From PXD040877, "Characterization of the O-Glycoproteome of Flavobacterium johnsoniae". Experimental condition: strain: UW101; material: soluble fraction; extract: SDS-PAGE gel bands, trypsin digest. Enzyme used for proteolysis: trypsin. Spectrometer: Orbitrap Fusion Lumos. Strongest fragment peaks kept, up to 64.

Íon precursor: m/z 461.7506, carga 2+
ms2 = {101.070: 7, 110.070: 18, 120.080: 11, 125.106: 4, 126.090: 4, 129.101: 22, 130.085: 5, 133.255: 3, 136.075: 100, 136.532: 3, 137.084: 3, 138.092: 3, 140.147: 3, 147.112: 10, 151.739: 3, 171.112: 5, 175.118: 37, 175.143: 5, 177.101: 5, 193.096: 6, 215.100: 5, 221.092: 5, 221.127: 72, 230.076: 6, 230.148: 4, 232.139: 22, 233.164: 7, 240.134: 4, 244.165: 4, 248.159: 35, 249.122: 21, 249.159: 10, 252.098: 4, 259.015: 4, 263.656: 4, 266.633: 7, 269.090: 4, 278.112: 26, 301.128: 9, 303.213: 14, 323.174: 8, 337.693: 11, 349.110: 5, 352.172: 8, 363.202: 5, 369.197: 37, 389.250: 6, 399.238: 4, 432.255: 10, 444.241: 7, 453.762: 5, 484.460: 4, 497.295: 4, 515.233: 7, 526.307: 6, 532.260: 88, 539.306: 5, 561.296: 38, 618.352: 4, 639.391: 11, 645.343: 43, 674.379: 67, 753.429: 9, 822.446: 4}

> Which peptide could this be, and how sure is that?
TFIEEKR, probability 0.95

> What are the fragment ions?
  221.127 a2
  674.379 y5
  561.296 y4
  175.118 y1
  249.122 b2
  303.213 y2
  120.080 immonium F
  337.693 y5++
  432.255 y3
Another precursor seems to contribute: GGYLYHGR (2+), giving y2 232.139, b3 278.112, y3 369.197, y4 532.260, y5 645.343